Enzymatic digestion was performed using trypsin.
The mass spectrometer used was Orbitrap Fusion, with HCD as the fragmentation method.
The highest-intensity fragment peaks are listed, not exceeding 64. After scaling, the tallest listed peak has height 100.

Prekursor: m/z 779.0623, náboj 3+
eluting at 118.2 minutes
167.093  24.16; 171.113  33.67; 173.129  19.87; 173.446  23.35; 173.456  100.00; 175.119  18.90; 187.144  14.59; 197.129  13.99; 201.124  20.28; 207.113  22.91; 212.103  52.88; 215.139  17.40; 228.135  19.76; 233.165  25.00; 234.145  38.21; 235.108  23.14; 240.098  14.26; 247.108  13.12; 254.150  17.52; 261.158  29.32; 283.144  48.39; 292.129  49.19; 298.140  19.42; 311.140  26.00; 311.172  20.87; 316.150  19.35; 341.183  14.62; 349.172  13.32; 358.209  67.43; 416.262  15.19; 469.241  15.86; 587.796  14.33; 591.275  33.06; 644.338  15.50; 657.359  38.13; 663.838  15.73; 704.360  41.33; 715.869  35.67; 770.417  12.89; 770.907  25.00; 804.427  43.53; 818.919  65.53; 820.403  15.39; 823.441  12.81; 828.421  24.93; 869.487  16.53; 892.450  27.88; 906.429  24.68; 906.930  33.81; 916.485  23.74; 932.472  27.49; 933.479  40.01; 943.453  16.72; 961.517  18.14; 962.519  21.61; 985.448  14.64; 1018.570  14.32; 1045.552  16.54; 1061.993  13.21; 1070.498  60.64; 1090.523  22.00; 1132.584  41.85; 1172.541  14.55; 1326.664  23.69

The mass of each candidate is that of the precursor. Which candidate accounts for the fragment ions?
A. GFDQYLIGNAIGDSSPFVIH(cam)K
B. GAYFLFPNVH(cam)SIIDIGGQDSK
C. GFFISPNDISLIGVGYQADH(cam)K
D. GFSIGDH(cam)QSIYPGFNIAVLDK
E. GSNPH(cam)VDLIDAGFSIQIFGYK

(B)
The matched b and y ions number 0 for A, 12 for B, 1 for C, 1 for D and 0 for E.

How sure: probable
Labelled peaks: 228.135 (int(IGG)), 234.145 (y2), 292.129 (b3), 311.172 (int(PNV)), 349.172 (y3), 591.275 (y6), 663.838 (y12++), 704.360 (y7), 818.919 (y15++), 892.450 (y16++), 932.472 (y9), 1045.552 (y10), 1132.584 (y11), 1326.664 (y12)